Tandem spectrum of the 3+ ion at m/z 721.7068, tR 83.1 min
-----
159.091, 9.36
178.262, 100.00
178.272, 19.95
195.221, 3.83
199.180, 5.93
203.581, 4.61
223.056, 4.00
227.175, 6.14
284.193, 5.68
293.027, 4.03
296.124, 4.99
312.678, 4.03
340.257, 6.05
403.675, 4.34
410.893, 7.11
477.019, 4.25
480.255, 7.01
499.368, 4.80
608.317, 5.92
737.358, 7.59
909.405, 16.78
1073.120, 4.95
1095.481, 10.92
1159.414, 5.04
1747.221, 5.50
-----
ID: ILLLGTAVESAWGDEQSAFR [0.90]
Mods: none | Chemical formula: C97H151N25O31 | Calculated mass: 2162.1008 Da | Precursor mass error: -1.0 ppm | Intensity explained: 29% | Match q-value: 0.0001 | Order not fixed by the main ion series: L4-A11, G13-D14, S17-R20
Peak identities:
* 480.26 = y4
* 608.32 = y5
* 737.36 = y6
* 909.41 = y8
* 1095.48 = y9
* 227.18 = b2
* 340.26 = b3
* 199.18 = a2
* 159.09 = W immonium

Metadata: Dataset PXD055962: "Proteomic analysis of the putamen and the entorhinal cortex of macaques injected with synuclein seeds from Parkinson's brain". Experimental condition: organism: Papio (baboon). Protein cleavage by trypsin. The instrument was Orbitrap Fusion Lumos, and the fragmentation method was HCD.